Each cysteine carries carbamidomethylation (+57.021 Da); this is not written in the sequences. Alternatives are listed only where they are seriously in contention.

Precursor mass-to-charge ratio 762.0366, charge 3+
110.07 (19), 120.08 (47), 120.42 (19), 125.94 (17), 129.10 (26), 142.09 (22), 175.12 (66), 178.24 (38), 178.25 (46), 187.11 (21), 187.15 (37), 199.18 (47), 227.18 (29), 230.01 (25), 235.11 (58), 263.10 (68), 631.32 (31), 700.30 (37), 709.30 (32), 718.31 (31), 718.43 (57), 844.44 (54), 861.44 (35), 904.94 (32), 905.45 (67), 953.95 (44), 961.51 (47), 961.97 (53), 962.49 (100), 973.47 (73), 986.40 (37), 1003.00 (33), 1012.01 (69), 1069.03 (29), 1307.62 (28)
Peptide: no reliable match

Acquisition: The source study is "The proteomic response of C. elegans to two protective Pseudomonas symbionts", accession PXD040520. Sampled organism(s): Caenorhabditis elegans. The study asks how two protective Pseudomonas isolates from the natural C. elegans microbiota change the host proteome. Wild-type worms were raised on peptone-free medium plates with lawns of P. lurida MYb11, P. fluorescens MYb115 or the control E. coli OP50, and were harvested as young adults, with four biological replicates per diet. The sample: material: whole body; genotype: wild type; treatment: Pseudomonas lurida MYb11; time: 12 h post L4 (young adult); medium: peptone-free medium plates. The digesting enzyme was trypsin. Tandem mass spectra were obtained on Orbitrap Fusion Lumos by means of HCD fragmentation.